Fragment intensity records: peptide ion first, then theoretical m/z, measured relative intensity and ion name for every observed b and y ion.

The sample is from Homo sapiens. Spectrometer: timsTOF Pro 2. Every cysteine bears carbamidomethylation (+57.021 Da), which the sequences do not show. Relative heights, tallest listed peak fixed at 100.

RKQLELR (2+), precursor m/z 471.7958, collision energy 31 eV
288.203 72 y(2)
413.262 72 b(3)
417.246 46 y(3)
526.346 100 b(4)
530.330 30 y(4)
655.389 88 b(5)
658.388 20 y(5)
768.473 26 b(6)
786.483 68 y(6)

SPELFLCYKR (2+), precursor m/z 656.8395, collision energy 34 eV
303.214 71 y(2)
314.135 72 b(3)
427.219 42 b(4)
466.277 42 y(3)
574.287 89 b(5)
626.308 100 y(4)
687.371 77 b(6)
739.392 39 y(5)
847.402 32 b(7)
886.460 59 y(6)
999.544 38 y(7)
1010.465 35 b(8)

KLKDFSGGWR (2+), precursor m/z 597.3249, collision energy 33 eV
418.220 72 y(3)
475.241 60 y(4)
485.308 53 b(4)
562.273 63 y(5)
632.377 56 b(5)
709.342 50 y(6)
719.409 39 b(6)
824.369 100 y(7)
833.452 42 b(8)
952.464 46 y(8)
1019.531 71 b(9)
1065.548 57 y(9)

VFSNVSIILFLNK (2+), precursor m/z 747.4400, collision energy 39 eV
261.156 83 y(2)
374.240 53 y(3)
448.219 39 b(4)
521.308 57 y(4)
547.287 34 b(5)
634.392 38 y(5)
747.404 58 b(7)
747.476 50 y(6)
860.560 56 y(7)
947.592 100 y(8)
1046.661 45 y(9)
1160.704 32 y(10)
1247.736 82 y(11)

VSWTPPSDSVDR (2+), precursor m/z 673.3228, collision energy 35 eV
373.187 48 b(3)
474.235 61 b(4)
476.246 44 y(4)
591.273 33 y(5)
678.305 48 y(6)
775.358 100 y(7)
872.411 70 y(8)
973.458 13 y(9)
1056.500 35 b(10)
1159.538 33 y(10)
1246.570 31 y(11)

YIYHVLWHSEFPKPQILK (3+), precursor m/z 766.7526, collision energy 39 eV
277.155 49 b(2)
577.277 71 b(4)
598.392 41 y(5)
600.303 44 b(9)++
662.375 67 y(11)++
664.825 67 b(10)++
676.345 43 b(5)
726.487 45 y(6)
738.359 67 b(11)++
755.414 74 y(12)++
789.429 83 b(6)
811.956 37 y(13)++
823.540 27 y(7)
861.490 35 y(14)++
930.020 79 y(15)++
970.608 81 y(8)
1011.552 100 y(16)++
1020.031 63 b(16)++
1099.651 37 y(9)
1112.568 70 b(8)
1186.683 52 y(10)
1323.742 23 y(11)
1328.642 94 b(10)

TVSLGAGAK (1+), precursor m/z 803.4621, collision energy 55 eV
275.171 45 y(3)
288.155 30 b(3)
346.208 36 y(4)
403.230 42 y(5)
458.261 31 b(5)
516.314 67 y(6)
586.320 37 b(7)
603.346 100 y(7)
702.414 33 y(8)

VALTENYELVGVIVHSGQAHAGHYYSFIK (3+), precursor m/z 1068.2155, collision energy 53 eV
385.245 73 b(4)
514.287 82 b(5)
611.804 49 y(10)++
628.330 20 b(6)
657.361 87 y(5)
711.352 43 y(12)++
783.378 62 y(14)++
791.393 56 b(7)
820.424 49 y(6)
851.908 55 y(15)++
920.436 44 b(8)
957.483 48 y(7)
957.984 46 y(17)++
1007.518 79 y(18)++
1014.504 25 y(8)
1033.520 50 b(9)
1036.029 67 y(19)++
1059.553 100 b(20)++
1085.542 28 y(9)
1085.563 64 y(20)++
1132.589 39 b(10)
1142.105 65 y(21)++
1206.627 81 y(22)++
1222.600 74 y(10)
1288.158 43 y(23)++
1288.678 57 b(12)
1345.180 67 y(24)++
1409.701 76 y(25)++
1460.225 52 y(26)++
1478.718 18 y(13)

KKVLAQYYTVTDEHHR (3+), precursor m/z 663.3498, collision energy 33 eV
312.178 23 y(2)
356.266 44 b(3)
397.681 98 y(6)++
416.258 53 b(7)++
469.350 30 b(4)
540.387 36 b(5)
578.279 39 y(4)
579.270 46 y(9)++
648.372 75 b(11)++
660.802 55 y(10)++
668.445 43 b(6)
693.306 66 y(5)
705.885 24 b(12)++
760.350 44 y(12)++
794.354 84 y(6)
816.892 27 y(13)++
831.509 79 b(7)
838.936 100 b(14)++
893.422 42 y(7)
930.474 40 y(15)++
994.470 56 y(8)
994.572 37 b(8)
1095.620 13 b(9)
1157.533 47 y(9)
1320.597 15 y(10)

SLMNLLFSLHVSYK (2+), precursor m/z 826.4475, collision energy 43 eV
397.208 56 y(3)
446.207 42 b(4)
496.277 42 y(4)
559.291 100 b(5)
633.336 71 y(5)
672.375 11 b(6)
746.420 28 y(6)
833.452 54 y(7)
980.520 37 y(8)
1093.604 30 y(9)
1156.618 32 b(10)
1206.688 6 y(10)
1320.731 20 y(11)
1342.719 19 b(12)
1451.771 22 y(12)

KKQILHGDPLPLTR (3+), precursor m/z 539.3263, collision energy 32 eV
374.745 100 b(6)++
385.256 35 b(3)
486.303 39 y(4)
498.340 29 b(4)
503.277 62 y(9)++
509.296 35 b(9)++
565.838 46 b(10)++
599.388 23 y(5)
611.424 43 b(5)
696.440 48 y(6)
744.438 41 y(13)++
811.467 17 y(7)
868.489 67 y(8)
920.531 24 b(8)
1005.548 19 y(9)